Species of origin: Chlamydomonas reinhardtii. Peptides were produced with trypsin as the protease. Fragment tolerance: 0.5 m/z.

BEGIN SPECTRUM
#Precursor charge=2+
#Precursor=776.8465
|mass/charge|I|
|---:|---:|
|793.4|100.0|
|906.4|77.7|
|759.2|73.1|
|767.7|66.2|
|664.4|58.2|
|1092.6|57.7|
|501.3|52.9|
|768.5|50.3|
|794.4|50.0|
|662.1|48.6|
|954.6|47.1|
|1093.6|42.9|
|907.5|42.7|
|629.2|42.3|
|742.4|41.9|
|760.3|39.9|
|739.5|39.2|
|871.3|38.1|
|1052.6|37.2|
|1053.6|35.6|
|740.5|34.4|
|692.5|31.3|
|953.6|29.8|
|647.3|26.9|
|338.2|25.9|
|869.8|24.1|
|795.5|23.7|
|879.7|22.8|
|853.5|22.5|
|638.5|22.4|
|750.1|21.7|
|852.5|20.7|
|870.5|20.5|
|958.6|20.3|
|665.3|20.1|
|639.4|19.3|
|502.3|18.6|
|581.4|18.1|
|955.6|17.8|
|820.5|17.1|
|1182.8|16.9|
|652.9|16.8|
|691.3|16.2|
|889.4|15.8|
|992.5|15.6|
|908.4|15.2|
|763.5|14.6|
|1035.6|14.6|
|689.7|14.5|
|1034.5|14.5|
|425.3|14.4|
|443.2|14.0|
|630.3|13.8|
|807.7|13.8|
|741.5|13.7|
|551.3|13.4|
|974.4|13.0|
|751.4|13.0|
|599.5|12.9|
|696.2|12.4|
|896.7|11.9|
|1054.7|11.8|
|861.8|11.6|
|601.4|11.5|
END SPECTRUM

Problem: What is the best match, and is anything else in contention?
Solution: ETTEWIEYYYR - 99%

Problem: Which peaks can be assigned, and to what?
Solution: y2 +YR at 338.2, y3 +Y at 501.3, y4 +Y at 664.4, y5 +E at 793.4, y6 +I at 906.4, y7 +W at 1092.6, y9(2+) +TE at 662.1, b5 at 647.3, b8 +IEY at 1052.6, b4-H2O at 443.2, b6-H2O at 742.4, b8-H2O at 1034.5, prec-H2O(2+) at 767.7, y3 isotope at 502.3, y4 isotope at 665.3, y5 isotope at 794.4, y6 isotope at 907.5, y7 isotope at 1093.6